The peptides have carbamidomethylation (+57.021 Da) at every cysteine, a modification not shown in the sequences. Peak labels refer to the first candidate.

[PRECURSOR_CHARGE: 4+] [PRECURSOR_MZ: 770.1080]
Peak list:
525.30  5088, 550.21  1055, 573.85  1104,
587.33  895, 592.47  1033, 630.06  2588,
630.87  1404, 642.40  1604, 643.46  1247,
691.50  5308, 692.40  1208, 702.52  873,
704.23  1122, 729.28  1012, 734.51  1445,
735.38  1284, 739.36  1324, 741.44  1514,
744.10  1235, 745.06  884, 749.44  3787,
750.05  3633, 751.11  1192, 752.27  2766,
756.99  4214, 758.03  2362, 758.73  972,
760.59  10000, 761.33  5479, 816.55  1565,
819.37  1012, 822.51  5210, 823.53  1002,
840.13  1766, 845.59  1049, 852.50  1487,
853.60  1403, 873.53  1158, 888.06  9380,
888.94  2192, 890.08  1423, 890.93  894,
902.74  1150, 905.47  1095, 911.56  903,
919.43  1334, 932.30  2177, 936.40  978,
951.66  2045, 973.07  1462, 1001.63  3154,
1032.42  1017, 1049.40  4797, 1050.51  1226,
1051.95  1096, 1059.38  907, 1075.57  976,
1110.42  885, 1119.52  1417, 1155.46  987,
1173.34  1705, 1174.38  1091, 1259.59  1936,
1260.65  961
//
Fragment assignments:
* 888.06 = y16++
* 691.50 = y13++
* 822.51 = y15++
* 1001.63 = y19++
* 642.40 = y6+
* 741.44 = y7+
* 973.07 = y18++
* 1119.52 = b20++
* 1051.95 = y20++
* 729.28 = b6-NH3+
* 1155.46 = y11+
* 911.56 = y9+
Ranking:
* QPM(+15.99)EEDKTTGGIMDFPEDEAVVHLSASK: high
Error: +0.8 ppm
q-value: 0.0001
Residues whose order the peaks leave open: Q1-T8, G11-I12, D14-F15, P16-E17, D18-E19, H23-K28

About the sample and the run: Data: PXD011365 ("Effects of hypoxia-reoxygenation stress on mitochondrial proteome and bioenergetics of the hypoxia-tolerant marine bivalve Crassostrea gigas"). Organism of origin: Magallana gigas. Conditions of this sample: material: gill mitochondria; extract: phosphoprotein-enriched mitochondrial proteins. The proteins underwent trypsin digestion. Fragments were measured at unit resolution, so match them within 0.5 m/z.